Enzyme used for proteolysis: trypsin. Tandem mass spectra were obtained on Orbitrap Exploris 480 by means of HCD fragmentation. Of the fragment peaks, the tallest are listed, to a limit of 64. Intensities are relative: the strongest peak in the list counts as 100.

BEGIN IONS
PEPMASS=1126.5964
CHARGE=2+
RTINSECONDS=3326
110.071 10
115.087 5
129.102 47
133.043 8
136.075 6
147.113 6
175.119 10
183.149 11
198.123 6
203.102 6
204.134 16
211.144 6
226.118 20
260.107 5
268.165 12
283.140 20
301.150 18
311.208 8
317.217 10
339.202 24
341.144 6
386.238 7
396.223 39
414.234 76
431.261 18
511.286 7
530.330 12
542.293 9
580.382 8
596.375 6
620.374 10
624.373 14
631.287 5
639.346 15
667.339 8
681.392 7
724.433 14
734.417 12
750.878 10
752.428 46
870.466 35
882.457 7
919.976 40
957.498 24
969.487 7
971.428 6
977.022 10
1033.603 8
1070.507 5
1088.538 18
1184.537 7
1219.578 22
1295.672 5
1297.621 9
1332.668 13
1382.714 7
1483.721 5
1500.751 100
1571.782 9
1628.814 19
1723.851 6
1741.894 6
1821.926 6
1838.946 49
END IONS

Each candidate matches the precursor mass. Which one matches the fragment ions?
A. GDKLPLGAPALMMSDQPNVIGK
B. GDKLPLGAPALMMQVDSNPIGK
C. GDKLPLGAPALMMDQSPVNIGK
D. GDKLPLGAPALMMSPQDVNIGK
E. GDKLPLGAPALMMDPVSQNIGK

GDKLPLGAPALMMSPQDVNIGK, candidate D. b and y ions that find a matching peak: 25 for A, 22 for B, 25 for C, 27 for D and 24 for E.

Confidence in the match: 0.99
Identified fragments: 129.102 [y1-H2O]; 147.113 [y1]; 183.149 [internal-LP-CO]; 198.123 [internal-PQ-CO]; 204.134 [y2]; 211.144 [internal-LP]; 226.118 [internal-PQ]; 268.165 [internal-PLG]; 283.140 [b3-H2O]; 301.150 [b3]; 317.217 [y3]; 339.202 [internal-PLGA]; 341.144 [internal-PQD]; 386.238 [a4]; 396.223 [b4-H2O]; 414.234 [b4]; 431.261 [y4]; 511.286 [b5]; 530.330 [y5]; 596.375 [a6]; 624.373 [b6]; 667.339 [internal-PQDVNI]; 681.392 [b7]; 724.433 [a8]; 734.417 [b8-H2O]; 750.878 [y14++]; 752.428 [b8]; 870.466 [y8]; 919.976 [y18++]; 957.498 [y9]; 1033.603 [b11]; 1088.538 [y10]; 1219.578 [y11]; 1295.672 [b13]; 1332.668 [y12]; 1382.714 [b14]; 1483.721 [y14-NH3]; 1500.751 [y14]; 1571.782 [y15]; 1628.814 [y16]; 1741.894 [y17]; 1821.926 [b18]; 1838.946 [y18]